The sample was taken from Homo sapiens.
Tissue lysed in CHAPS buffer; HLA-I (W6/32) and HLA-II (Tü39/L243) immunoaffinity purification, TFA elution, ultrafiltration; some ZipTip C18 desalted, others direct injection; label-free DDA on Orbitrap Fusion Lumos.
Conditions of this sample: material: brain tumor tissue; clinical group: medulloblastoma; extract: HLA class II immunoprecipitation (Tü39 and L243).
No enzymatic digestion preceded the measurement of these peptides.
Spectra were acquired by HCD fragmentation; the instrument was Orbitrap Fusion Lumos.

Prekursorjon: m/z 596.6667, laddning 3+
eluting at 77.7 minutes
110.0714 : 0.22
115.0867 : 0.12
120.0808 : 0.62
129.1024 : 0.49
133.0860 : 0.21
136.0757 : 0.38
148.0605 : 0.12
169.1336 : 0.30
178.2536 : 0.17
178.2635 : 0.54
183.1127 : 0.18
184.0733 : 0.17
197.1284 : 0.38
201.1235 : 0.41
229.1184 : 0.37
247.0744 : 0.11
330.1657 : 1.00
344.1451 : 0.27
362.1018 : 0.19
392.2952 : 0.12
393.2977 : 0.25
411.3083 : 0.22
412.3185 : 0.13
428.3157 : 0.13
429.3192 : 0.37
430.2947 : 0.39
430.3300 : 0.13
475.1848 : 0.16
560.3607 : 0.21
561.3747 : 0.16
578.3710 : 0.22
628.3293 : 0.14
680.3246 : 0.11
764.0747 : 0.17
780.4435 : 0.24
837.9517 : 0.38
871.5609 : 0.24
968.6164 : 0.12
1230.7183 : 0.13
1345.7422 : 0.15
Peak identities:
330.17  y3
780.44  y14²⁺
837.95  y15²⁺
229.12  b2
344.15  b3
475.18  b4
1345.74  b12
201.12  a2
362.10  internal DDM
Match: LDDMISTLKKISIPVD
Certainty: 0.90
Intensity explained: 31%
Bond coverage: 6 of 15
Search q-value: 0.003
Protein match: T-complex protein 1 subunit gamma (CCT3, P49368)
Protein's organism: Homo sapiens
Residues the ladder does not order: I5-S12, P14-D16